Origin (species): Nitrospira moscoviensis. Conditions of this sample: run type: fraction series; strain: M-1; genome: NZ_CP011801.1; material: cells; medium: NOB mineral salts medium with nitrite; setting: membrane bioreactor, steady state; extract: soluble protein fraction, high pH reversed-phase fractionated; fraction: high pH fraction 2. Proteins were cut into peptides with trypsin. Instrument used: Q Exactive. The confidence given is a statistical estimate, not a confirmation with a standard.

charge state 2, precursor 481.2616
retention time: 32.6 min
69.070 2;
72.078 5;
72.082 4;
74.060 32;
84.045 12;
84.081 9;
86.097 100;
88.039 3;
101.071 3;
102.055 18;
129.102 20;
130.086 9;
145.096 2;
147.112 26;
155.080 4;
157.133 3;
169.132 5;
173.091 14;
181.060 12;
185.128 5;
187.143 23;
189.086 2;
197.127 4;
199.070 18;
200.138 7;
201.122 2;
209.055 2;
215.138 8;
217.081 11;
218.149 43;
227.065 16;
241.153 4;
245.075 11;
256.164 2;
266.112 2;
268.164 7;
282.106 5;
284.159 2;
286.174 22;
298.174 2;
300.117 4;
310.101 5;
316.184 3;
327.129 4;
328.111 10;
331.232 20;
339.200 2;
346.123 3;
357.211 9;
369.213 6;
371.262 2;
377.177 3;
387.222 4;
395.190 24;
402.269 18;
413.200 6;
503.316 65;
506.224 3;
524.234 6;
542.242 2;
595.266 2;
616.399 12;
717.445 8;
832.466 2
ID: EDTITALAK
Est. probability: 99%
PTMs: none
Molecular formula: C41H72N10O16
Calculated mass: 960.5128 Da
Precursor error: -4.3 ppm
Matched intensity: 81%
Bonds covered: 8 of 8
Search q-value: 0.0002
Order not fixed by the main ion series: none
Fragment annotation:
147.112  y1
218.149  y2
331.232  y3
402.269  y4
503.316  y5
616.399  y6
717.445  y7
832.466  y8
245.075  b2
346.123  b3
129.102  y1-H2O
130.086  y1-NH3
200.138  y2-H2O
201.122  y2-NH3
227.065  b2-H2O
328.111  b3-H2O
542.242  b5-H2O
102.055  a1
217.081  a2
145.096  TA-CO internal
155.080  TA-H2O internal
157.133  AL-CO internal
173.091  TA internal
185.128  AL internal
187.143  TI-CO internal
197.127  TI-H2O internal
215.138  TI internal
256.164  ALA internal
268.164  ITA-H2O internal
286.174  ITA internal
298.174  TIT-H2O internal
316.184  TIT internal
357.211  TALA internal
387.222  TITA internal
74.060  imm T
84.045  imm E-H2O
84.081  imm K-NH3
86.097  imm L/I
88.039  imm D